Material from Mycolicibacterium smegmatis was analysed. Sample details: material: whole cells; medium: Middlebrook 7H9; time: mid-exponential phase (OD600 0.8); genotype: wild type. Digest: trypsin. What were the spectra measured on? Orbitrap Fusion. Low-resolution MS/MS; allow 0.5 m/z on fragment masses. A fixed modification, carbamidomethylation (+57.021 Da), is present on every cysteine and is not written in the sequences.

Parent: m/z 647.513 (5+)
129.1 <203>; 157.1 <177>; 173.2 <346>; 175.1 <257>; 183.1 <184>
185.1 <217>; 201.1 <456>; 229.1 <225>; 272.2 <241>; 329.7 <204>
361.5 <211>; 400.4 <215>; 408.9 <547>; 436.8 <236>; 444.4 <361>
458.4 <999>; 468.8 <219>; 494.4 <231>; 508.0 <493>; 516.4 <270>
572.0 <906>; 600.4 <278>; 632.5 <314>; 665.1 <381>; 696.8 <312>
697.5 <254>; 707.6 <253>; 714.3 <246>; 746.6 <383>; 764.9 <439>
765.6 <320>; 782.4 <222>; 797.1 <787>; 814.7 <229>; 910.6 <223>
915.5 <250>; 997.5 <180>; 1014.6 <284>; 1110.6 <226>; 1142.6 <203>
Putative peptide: HIDHPSEVVQVGDEVTVEVLDVDM[+15.9949]DRER
Reliability: very strong, 99%
Other candidates: none found
Chemical formula: C135H217N39O51S | Calculated monoisotopic mass: 3232.5306 Da | Intensity explained: 56% | Bonds covered: 13 of 27 | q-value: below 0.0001 | Protein: Small ribosomal subunit protein bS1 (rpsA, A0QYY6) | Residues: 244-271 | Precursor neutral mass: 3232.529 Da | Order not fixed by the main ion series: H1-P5, S6-E7, G12-D13, E14-V15, V19-D21, V22-E27
Assignments:
  157.1 y1-H2O
  175.1 y1
  408.9 b7^2
  458.4 b8^2
  468.8 y7^2
  508.0 b9^2
  572.0 b10^2
  600.4 b5
  632.5 y10^2
  665.1 y17^3
  696.8 y11^2
  707.6 b13^2
  746.6 y12^2
  797.1 y13^2
  915.5 b8
  1014.6 b9
  1110.6 y19^2
  1142.6 b10